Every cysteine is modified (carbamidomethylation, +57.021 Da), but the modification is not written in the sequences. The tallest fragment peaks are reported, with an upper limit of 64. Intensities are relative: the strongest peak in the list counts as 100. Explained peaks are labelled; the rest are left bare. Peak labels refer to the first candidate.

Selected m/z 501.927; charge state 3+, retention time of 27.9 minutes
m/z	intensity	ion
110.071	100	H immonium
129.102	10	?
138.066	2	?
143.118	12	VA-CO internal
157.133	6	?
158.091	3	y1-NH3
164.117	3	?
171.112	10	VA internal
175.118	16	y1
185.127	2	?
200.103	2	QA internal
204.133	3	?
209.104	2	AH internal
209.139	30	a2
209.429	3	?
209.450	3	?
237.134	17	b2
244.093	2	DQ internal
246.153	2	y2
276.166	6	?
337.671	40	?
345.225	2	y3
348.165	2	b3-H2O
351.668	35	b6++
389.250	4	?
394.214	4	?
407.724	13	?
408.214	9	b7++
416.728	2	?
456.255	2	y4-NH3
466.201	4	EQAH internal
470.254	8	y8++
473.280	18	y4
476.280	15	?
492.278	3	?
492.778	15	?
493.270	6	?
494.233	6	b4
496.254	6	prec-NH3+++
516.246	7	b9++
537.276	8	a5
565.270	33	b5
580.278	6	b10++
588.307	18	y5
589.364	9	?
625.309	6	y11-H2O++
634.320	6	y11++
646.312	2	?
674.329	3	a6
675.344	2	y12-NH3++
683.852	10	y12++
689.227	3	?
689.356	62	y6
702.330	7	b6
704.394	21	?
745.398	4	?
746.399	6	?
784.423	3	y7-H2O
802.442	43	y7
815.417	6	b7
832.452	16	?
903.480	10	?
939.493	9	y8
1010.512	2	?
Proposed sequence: HVEQAHLTDQVAR
Confidence in the match: firm
Modified residues: none
Calculated monoisotopic mass: 1502.7590 Da
Explained intensity: 71%
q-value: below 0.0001
Precursor neutral mass: 1502.759 Da

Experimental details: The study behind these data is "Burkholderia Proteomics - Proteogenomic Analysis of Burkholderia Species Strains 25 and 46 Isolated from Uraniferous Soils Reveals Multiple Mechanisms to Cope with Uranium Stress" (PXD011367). The sample material stems from Burkholderia sp. H5.7(2011). Protein cleavage by trypsin. Measurements were performed with Q Exactive as the instrument.